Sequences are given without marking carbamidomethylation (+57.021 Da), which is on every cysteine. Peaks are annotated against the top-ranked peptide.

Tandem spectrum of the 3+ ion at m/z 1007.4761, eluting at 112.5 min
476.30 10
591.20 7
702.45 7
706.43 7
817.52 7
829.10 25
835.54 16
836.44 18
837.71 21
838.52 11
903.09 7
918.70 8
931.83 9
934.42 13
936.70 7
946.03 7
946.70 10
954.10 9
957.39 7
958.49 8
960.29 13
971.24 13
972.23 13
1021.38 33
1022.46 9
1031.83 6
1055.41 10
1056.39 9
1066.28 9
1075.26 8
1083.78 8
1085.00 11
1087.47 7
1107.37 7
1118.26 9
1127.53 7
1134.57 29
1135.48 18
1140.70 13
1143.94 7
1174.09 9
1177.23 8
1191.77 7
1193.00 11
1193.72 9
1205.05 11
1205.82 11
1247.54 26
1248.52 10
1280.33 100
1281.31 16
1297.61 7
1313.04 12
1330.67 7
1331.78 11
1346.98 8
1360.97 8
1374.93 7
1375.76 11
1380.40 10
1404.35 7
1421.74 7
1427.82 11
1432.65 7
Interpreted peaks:
ion	m/z
y_9	1021.38
y_10	1134.57
y_11	1247.54
b_15-18^2	829.10
b_15^2	837.71
y_10 iso1	1135.48
b_8-18	836.44
y_7	835.54
y_8	934.42
y_20^2	1140.70
y_21^2	1205.05
y_4	476.30
y_11 iso1	1248.52
y_9 iso1	1022.46
y_5	591.20
y_6	706.43
y_17^2	946.03
b_12-18	1297.61
Sequences that fit:
  LGTPDEQLEM[Oxidation]ANCQAVILSVEDDTGHR[Label:13C(6)] - high, 99%
Elemental formula: C117[13C]6H200N36O48S2; Precursor mass error: +3.5 ppm; Share of listed intensity explained: 36%; Bond coverage: 12 of 26; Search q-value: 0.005; Protein: Stalled ribosome sensor GCN1 (GCN1, Q92616); Protein positions: 2124-2150; Species: Homo sapiens; Neutral mass: 3019.406 Da; Order not fixed by the main ion series: L1-E6, L8-M10, A11-A15, T24-R27

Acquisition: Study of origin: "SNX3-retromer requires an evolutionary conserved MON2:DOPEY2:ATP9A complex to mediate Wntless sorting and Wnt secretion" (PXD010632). The sample is from Homo sapiens. Recorded for this sample: strain: RPE-1; material: cell lysate; extract: GFP nanotrap immunoprecipitation; silac channels: GFP (light), GFP-SNX3 (medium), GFP-SNX12 (heavy). The sample was digested using trypsin. Setup: LTQ Orbitrap Velos, CID. Low-resolution MS/MS; allow 0.5 m/z on fragment masses.